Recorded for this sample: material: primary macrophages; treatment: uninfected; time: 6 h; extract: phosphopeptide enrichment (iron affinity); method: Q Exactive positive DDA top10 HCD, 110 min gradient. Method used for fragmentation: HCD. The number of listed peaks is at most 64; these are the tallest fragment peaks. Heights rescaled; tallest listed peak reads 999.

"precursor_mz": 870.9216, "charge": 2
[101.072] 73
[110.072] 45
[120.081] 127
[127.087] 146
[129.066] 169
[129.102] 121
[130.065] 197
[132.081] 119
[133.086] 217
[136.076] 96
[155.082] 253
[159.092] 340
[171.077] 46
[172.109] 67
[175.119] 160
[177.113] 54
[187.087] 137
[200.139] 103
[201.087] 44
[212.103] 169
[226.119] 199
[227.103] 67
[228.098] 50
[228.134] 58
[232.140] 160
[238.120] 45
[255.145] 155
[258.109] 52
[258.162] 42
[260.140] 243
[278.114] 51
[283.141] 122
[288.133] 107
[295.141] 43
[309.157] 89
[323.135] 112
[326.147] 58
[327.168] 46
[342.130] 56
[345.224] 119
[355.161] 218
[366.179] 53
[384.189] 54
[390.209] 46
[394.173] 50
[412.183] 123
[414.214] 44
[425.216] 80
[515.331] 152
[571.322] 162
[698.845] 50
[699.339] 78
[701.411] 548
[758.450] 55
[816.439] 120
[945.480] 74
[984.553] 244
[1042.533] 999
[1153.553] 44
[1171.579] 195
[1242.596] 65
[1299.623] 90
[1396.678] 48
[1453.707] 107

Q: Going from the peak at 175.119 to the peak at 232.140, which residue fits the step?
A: Taking the difference yields 57.021, in agreement with glycine (G), residue mass 57.021.

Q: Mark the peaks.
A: 175.119 -> y1; 232.140 -> y2; 345.224 -> y3; 515.331 -> y5; 701.411 -> y6; 816.439 -> y7; 945.480 -> y8; 1042.533 -> y9; 1171.579 -> y10; 1242.596 -> y11; 1299.623 -> y12; 1396.678 -> y13; 698.845 -> y13^2; 1453.707 -> y14; 288.133 -> b2; 1153.553 -> y10-18; 260.140 -> a2; 101.072 -> int(GA-28); 127.087 -> int(GP-28); 129.066 -> int(GA); 155.082 -> int(GP); 201.087 -> int(AE); 212.103 -> int(GPG); 226.119 -> int(PGA); 227.103 -> int(EP); 258.109 -> int(GAE); 283.141 -> int(GPGA); 342.130 -> int(PED); 355.161 -> int(PGAE); 159.092 -> imm. W

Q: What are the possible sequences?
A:
1) TWGPGAEPEDWGILGR - very high, 99%

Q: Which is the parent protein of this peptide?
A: Apolipoprotein B receptor (APOBR, Q0VD83), residues 265 to 280.

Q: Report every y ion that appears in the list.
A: y1, y2, y3, y5, y6, y7, y8, y9, y10, y11, y12, y13 and y14.